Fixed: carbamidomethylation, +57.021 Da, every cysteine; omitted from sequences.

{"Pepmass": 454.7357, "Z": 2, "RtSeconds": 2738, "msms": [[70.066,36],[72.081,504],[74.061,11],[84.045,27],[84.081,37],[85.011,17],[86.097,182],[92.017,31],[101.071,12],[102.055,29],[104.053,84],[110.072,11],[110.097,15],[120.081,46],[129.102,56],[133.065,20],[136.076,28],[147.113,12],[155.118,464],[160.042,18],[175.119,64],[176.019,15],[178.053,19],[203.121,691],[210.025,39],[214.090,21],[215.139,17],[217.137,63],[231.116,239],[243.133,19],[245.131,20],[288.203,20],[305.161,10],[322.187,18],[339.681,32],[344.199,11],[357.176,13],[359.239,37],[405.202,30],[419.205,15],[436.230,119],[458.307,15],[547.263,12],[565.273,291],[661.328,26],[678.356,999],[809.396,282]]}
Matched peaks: [(175.119, "y1 +R"), (322.187, "y2 +F"), (436.230, "y3 +N"), (565.273, "y4 +E"), (678.356, "y5 +L"), (339.681, "y5++"), (809.396, "y6 +M"), (405.202, "y6++"), (231.116, "b2 +VM"), (344.199, "b3 +L"), (305.161, "y2-NH3"), (419.205, "y3-NH3"), (547.263, "y4-H2O"), (661.328, "y5-NH3"), (203.121, "a2"), (215.139, "int. LE-CO"), (217.137, "int. ML-CO"), (243.133, "int. LE"), (245.131, "int. ML"), (357.176, "int. LEN"), (72.081, "immonium V"), (84.045, "immonium E-H2O"), (86.097, "immonium L/I"), (102.055, "immonium E"), (104.053, "immonium M"), (120.081, "immonium F")]
Leading candidate: VMLENFR (prob. 0.99)
Mods: none | Monoisotopic mass: 907.4586 Da | Stretches of unproven order: none

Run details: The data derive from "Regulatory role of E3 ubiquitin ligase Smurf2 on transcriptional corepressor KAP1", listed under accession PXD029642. The analysed material came from Homo sapiens. Recorded for this sample: strain: HEK293T; material: cells; genotype: FLAG-KAP1 overexpression. The digest was prepared with trypsin. Which instrument and fragmentation? Q Exactive and HCD.